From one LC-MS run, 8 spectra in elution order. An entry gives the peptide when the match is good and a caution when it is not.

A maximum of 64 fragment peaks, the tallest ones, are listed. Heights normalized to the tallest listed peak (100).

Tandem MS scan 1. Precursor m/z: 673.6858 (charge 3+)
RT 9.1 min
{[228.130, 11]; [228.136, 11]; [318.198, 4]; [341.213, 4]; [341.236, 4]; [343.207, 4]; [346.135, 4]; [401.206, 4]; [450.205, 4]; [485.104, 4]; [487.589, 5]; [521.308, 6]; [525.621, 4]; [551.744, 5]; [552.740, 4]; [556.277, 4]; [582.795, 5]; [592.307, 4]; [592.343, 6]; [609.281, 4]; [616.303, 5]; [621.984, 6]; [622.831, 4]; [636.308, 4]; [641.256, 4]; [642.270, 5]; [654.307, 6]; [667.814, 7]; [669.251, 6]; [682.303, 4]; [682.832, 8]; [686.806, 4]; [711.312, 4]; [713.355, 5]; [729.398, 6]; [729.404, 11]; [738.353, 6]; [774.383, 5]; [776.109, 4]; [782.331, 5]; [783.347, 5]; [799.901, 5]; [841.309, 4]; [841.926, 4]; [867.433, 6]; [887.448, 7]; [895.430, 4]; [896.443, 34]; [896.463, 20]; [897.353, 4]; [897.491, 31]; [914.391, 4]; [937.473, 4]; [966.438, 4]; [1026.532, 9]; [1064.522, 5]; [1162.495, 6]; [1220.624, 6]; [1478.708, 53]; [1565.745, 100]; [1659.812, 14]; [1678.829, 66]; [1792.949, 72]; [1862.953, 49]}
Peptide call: (cam)-VALLSGGGSGHEPAHAGFIGK (0.60); something unlisted (0.40)
Peak labels: b2 228.136, b3 341.213, y5 521.308, y6 592.343, y14²⁺ 682.832, y7 729.404, y17-H2O²⁺ 774.383, y19-H2O²⁺ 887.448, y19²⁺ 896.463, y9 897.491, y10 1026.532, y12 1220.624, y16 1478.708, y17 1565.745, y18 1678.829, y20 1862.953

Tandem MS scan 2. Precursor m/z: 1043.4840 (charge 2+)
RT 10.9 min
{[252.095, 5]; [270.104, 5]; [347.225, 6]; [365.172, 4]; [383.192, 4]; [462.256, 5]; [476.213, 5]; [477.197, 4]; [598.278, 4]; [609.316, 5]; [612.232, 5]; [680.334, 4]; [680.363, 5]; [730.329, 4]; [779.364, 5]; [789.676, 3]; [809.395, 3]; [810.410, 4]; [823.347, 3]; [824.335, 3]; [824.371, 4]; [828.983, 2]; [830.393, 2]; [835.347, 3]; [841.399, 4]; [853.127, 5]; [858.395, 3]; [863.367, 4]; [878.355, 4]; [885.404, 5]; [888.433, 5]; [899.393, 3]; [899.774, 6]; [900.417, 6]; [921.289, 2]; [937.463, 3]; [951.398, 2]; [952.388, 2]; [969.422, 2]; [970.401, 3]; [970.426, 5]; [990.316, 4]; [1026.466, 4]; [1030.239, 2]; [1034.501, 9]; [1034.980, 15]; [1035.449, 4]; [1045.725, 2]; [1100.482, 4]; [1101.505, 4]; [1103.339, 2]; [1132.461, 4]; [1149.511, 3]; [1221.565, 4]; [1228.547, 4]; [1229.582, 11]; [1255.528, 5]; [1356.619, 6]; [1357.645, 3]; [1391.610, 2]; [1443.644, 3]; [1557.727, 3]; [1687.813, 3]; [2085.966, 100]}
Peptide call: (cam)-QTIENSQGAYQEAFDISK (0.75); something unlisted (0.25)
Peak labels: b2-NH3 270.104, y3 347.225, b3-NH3 383.192, y4 462.256, int(QEAF) 476.213, y5 609.316, y6 680.363, b6 730.329, y14²⁺ 779.364, y7 809.395, a7 830.393, b7 858.395, y16²⁺ 900.417, y8 937.463, b9-NH3 969.422, parent-H2O²⁺ 1034.501, parent-NH3²⁺ 1034.980, b10 1149.511, y12 1356.619, y14 1557.727, parent 2085.966

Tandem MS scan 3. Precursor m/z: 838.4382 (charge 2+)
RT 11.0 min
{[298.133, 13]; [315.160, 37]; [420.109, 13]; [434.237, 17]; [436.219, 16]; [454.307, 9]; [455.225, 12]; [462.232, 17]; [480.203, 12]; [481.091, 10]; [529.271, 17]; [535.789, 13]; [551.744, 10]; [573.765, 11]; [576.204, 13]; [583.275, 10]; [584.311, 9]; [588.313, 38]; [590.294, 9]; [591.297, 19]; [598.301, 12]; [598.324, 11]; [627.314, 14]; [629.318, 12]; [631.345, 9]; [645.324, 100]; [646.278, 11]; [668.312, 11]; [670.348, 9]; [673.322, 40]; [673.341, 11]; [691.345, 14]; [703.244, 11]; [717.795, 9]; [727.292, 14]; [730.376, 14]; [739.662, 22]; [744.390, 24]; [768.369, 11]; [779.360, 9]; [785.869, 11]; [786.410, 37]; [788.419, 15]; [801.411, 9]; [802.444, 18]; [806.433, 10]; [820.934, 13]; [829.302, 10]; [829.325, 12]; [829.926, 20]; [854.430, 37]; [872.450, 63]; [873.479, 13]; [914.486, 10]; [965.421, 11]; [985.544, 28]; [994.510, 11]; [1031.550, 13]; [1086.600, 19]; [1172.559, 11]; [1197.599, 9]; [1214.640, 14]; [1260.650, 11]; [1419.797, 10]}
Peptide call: (cam)-SLGFQTIQVGNQQAK (0.75); something unlisted (0.25)
Peak labels: b3 315.160, a4 434.237, b4 462.232, y5 588.313, b5 590.294, y6 645.324, b6-H2O 673.322, b6 691.345, y7 744.390, b7-H2O 786.410, parent-NH3²⁺ 829.926, y8 872.450, b8-H2O 914.486, y9 985.544, b9 1031.550, y10 1086.600, y11-NH3 1197.599, y11 1214.640

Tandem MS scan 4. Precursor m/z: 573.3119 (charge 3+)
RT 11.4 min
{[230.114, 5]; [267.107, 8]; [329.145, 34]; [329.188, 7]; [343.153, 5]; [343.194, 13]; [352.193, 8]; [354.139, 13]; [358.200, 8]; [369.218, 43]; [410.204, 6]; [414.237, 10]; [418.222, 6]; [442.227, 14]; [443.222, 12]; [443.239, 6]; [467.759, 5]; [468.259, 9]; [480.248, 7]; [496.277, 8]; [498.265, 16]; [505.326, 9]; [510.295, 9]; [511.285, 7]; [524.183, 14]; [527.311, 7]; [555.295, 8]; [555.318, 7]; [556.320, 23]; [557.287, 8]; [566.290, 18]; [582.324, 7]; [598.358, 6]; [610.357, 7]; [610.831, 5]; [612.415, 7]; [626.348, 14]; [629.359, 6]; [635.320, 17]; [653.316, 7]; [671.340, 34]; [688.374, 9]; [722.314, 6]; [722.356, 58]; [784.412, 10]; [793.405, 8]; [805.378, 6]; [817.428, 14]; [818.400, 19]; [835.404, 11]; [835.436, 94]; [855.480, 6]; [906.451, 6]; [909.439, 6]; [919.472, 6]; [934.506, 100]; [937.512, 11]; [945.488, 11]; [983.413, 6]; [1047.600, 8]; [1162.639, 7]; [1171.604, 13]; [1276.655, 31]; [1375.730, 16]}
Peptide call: (cam)-TALVDNIVISHEPPR (0.70); something unlisted (0.30)
Peak labels: b2 230.114, int(HE) 267.107, int(VDN) 329.145, b3 343.194, y3-NH3 352.193, int(SHE) 354.139, y3 369.218, y7²⁺ 418.222, int(LVDN) 442.227, y8²⁺ 467.759, y4-H2O 480.248, y4 498.265, b5 557.287, b11²⁺ 610.831, y5 635.320, b6-H2O 653.316, b6 671.340, y12²⁺ 688.374, y6 722.356, b7 784.412, y7-H2O 817.428, y7-NH3 818.400, y7 835.436, y8 934.506, y9 1047.600, y11 1276.655, y12 1375.730

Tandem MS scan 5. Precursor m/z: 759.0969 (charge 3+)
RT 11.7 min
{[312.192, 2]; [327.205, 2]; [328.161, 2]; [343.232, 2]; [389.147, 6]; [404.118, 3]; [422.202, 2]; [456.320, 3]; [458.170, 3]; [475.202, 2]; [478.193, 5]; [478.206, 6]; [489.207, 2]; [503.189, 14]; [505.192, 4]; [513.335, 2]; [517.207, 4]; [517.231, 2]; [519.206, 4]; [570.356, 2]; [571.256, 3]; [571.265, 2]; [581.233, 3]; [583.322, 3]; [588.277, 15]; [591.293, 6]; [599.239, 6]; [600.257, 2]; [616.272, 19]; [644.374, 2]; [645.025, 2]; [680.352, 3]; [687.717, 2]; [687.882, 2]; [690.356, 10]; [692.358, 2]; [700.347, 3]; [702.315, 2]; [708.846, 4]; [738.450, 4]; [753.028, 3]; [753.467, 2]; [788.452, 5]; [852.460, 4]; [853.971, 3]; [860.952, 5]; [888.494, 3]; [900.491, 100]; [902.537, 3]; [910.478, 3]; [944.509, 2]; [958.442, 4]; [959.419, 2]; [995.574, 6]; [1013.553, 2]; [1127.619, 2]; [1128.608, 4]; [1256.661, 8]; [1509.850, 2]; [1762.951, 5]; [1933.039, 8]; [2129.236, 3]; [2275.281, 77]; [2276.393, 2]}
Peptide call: (cam)-KTLLGPAYGSPIEHAQVLPVK (0.25); K(cam)TLLGPAYGSPIEHAQVLPVK (0.05); something unlisted (0.70)
Same sequence; the site is what is uncertain.
Peak labels (first sequence): y3 343.232, y4 456.320, b4 513.335, b5 570.356, y13²⁺ 687.882, b7 738.450, b16²⁺ 860.952, b17²⁺ 910.478, y17 1762.951, b18 1933.039, parent 2275.281

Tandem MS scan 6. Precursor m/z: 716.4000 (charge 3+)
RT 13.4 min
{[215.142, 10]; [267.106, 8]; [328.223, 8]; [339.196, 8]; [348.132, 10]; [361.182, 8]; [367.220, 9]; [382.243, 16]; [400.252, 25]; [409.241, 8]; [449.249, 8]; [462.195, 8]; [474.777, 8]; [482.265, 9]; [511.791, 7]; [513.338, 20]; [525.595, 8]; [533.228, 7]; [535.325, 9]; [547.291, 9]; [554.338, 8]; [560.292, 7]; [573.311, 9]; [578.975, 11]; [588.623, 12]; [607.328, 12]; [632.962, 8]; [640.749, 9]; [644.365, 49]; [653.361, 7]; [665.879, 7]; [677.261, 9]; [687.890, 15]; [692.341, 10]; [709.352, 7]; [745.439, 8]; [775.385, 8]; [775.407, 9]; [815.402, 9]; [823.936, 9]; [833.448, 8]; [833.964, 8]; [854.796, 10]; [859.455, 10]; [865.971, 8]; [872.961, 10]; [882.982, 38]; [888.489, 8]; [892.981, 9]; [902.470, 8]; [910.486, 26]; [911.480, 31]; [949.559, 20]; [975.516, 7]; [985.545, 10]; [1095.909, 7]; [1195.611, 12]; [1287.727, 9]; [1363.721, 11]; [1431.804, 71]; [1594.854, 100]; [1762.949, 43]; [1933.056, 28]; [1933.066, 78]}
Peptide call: unassigned

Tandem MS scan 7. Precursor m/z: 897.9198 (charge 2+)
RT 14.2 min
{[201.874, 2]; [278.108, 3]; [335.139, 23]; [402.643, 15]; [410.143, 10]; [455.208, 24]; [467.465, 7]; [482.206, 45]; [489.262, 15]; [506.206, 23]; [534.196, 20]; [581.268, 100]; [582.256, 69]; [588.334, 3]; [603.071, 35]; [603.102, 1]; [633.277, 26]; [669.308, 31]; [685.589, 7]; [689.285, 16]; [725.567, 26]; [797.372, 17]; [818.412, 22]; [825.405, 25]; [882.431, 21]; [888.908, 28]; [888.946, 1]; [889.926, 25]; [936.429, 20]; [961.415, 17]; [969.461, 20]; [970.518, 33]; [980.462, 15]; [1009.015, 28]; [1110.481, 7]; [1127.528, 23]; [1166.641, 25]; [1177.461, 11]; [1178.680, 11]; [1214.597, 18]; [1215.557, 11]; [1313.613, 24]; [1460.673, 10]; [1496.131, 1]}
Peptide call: (cam)-GYGFVSFYNDVDVQK (0.75); something unlisted (0.25)
Peak labels: b2 278.108, b3 335.139, b4 482.206, y4 489.262, b5 581.268, y5 588.334, b7-H2O 797.372, parent-H2O²⁺ 888.908, y8 980.462, y9 1127.528, y11 1313.613, y12 1460.673

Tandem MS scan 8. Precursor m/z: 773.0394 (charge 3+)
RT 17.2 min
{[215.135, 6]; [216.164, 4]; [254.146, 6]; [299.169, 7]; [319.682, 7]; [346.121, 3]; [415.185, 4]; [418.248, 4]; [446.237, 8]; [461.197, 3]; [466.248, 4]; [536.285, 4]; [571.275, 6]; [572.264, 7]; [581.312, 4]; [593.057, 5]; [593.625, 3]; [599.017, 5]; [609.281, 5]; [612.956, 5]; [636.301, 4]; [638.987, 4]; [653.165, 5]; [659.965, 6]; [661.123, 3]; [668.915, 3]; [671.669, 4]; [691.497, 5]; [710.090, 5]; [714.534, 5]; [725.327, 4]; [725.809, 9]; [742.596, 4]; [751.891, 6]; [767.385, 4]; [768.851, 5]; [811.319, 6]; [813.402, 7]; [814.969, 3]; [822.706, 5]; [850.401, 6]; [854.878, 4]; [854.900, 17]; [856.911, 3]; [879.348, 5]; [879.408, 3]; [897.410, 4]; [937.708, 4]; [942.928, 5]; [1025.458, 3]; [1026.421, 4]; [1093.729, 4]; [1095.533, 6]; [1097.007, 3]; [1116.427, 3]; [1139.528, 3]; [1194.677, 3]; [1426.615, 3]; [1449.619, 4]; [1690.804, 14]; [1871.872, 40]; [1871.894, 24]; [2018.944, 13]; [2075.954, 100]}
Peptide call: (cam)-AIGFYPSEEKIEDMFNEIK (0.40); something unlisted (0.60)
Peak labels: b3 299.169, int(SEE) 346.121, b4 446.237, b13²⁺ 768.851, y14²⁺ 854.900, y7-NH3 879.408, y8 1025.458, y14-H2O 1690.804, y15 1871.872, y16 2018.944, y17 2075.954

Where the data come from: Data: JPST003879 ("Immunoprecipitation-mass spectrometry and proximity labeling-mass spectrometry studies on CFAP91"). Derived from Mus musculus. The study asks which proteins interact with or lie close to the radial spoke 3 protein CFAP91 in mouse testis and sperm. Testis lysates from wild-type mice and from Cfap91 knockout mice rescued with a CFAP91-BioID2-3xFLAG transgene were immunoprecipitated with anti-FLAG. Sperm from the same genotypes were biotin-labelled and streptavidin pull-downs were analysed by LC-MS/MS. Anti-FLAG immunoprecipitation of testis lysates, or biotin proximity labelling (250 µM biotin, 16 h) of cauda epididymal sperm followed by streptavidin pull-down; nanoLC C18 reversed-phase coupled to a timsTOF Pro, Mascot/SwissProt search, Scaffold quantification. Conditions of this sample: method: nanoLC-MS/MS, timsTOF Pro. Proteins were digested with trypsin.